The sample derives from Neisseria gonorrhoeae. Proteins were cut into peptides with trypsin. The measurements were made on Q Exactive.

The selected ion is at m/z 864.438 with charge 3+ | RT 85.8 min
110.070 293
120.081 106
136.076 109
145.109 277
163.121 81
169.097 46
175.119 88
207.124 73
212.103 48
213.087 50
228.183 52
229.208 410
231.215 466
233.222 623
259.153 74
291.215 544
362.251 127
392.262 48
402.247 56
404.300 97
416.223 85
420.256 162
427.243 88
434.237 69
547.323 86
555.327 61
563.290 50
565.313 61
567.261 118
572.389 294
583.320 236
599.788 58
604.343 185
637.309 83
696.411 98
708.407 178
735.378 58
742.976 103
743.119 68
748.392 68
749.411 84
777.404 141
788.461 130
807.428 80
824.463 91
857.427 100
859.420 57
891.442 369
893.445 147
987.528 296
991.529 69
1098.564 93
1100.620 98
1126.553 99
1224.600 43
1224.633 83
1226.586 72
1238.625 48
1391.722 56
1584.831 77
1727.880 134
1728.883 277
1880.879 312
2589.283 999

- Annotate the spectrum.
  H immonium	110.070
F immonium	120.081
Y immonium	136.076
cleaved tag	145.109
y1	291.215
y2-H2O	402.247
b3-H2O	416.223
y2	420.256
b3	434.237
b4	547.323
y3-H2O	565.313
y3	583.320
b5	604.343
y4	696.411
b6	735.378
y5-NH3	807.428
y5	824.463
y6	987.528
y7	1100.620
b10	1226.586
y12	1728.883

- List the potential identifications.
  [iTRAQ4plex]-STTLGMQTFDQHLYQLYEK[iTRAQ4plex] (confidence 99%)